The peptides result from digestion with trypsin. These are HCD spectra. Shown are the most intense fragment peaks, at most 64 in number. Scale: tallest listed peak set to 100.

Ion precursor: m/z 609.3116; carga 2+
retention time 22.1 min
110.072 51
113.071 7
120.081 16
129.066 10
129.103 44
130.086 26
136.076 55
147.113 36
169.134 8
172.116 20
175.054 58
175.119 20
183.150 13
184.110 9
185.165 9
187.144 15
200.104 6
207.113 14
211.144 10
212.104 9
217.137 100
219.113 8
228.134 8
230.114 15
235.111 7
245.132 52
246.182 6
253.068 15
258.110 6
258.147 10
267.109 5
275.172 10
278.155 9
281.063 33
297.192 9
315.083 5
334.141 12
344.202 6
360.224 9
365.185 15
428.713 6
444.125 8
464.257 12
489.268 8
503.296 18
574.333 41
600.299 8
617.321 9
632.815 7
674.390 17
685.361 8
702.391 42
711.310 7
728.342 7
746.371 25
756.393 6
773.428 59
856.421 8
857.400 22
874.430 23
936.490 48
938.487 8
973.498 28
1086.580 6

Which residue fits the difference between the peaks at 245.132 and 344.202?
A difference of 99.070 is observed; it matches valine (V), residue mass 99.068.

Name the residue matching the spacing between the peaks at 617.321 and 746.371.
Peak-to-peak difference 129.050; matches glutamate (E), residue mass 129.043.

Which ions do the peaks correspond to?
{"129.103": "y1-H2O", "130.086": "y1-NH3", "147.113": "y1", "217.137": "a2", "245.132": "b2", "246.182": "y2", "344.202": "b3", "360.224": "y3", "428.713": "y7-H2O^2+", "489.268": "y4", "617.321": "y5", "746.371": "y6", "856.421": "y7-H2O", "857.400": "y7-NH3", "874.430": "y7", "973.498": "y8", "1086.580": "y9"}

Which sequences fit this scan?
MLVQEQENVK (prob. 0.99)

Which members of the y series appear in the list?
y1, y2, y3, y4, y5, y6, y7, y8 and y9.